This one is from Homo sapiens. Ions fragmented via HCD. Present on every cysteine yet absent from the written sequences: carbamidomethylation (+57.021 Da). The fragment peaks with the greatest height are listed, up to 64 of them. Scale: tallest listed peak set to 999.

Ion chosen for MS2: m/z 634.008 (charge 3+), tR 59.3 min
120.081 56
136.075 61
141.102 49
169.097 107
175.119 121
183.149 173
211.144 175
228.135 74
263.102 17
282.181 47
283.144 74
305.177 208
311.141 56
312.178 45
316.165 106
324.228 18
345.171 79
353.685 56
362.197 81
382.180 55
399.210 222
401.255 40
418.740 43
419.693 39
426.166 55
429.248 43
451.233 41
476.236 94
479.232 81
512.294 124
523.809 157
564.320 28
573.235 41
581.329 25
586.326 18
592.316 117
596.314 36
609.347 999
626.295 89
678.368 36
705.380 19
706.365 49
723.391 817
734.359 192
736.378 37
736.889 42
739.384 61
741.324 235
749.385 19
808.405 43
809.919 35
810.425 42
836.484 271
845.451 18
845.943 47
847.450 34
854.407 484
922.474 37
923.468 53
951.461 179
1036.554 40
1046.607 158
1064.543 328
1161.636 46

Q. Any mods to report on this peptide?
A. Nope.

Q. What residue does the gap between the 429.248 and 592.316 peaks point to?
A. The two peaks differ by 163.068; this matches tyrosine (Y), residue mass 163.063.

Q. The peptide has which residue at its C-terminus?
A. R = arginine.

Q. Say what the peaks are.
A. 120.081 [F immonium] | 136.075 [Y immonium] | 141.102 [PA-CO internal] | 169.097 [PA internal] | 175.119 [y1] | 183.149 [a2] | 211.144 [b2] | 228.135 [IN internal] | 263.102 [FD internal] | 282.181 [b3] | 283.144 [FY-CO internal] | 305.177 [y5^2] | 311.141 [FY internal] | 312.178 [y2] | 316.165 [PAF internal] | 324.228 [PLI internal] | 353.685 [y6-NH3^2] | 362.197 [y6^2] | 382.180 [y3-NH3] | 399.210 [y3] | 401.255 [a4] | 418.740 [y7^2] | 426.166 [YFD internal] | 429.248 [b4] | 479.232 [PAFY internal] | 512.294 [y4] | 523.809 [y9^2] | 564.320 [a5] | 573.235 [FYFD internal] | 592.316 [b5] | 596.314 [y15^3] | 609.347 [y5] | 626.295 [PAFYF internal] | 705.380 [y6-H2O] | 706.365 [y6-NH3] | 723.391 [y6] | 739.384 [b6] | 741.324 [PAFYFD internal] | 809.919 [y13^2] | 810.425 [y13^2 isotope] | 854.407 [b7] | 923.468 [a8] | 951.461 [b8] | 1036.554 [a9] | 1046.607 [y9] | 1064.543 [b9] | 1161.636 [y10]

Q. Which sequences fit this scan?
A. LPAFYFDPLINPISHR
ID confidence: 98%